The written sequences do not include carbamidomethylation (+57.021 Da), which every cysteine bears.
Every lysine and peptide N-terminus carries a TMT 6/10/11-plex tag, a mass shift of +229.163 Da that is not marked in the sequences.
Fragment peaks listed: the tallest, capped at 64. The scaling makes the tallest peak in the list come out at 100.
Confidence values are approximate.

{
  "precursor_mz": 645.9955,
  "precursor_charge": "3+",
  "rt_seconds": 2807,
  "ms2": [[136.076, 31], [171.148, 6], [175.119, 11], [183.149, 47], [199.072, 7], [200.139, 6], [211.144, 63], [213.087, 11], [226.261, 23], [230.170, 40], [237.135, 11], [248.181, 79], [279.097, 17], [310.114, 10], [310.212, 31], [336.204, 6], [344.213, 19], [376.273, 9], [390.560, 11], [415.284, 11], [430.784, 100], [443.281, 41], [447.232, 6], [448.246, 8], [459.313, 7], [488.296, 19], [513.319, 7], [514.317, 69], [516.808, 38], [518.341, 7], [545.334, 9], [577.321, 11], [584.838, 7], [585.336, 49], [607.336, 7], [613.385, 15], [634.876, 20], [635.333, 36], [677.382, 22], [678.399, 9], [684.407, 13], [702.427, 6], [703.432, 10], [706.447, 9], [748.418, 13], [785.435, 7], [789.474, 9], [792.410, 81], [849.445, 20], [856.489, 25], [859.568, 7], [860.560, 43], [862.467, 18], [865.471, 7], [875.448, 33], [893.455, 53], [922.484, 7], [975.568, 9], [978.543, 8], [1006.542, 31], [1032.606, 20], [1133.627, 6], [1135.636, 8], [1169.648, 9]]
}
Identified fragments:
175.12  y1
545.33  y5
856.49  y8
577.32  b3
230.17  tag ion
Peptide matches: {"SM[Oxidation]LMEQDPDVAVTVR": 0.45, "SMLM[Oxidation]EQDPDVAVTVR": 0.40}
Protein's organism: Homo sapiens

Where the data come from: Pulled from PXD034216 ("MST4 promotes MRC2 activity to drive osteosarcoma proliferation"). Source organism: Homo sapiens. Enzyme: trypsin. The measurements used Orbitrap Fusion as the mass spectrometer and HCD for fragmentation.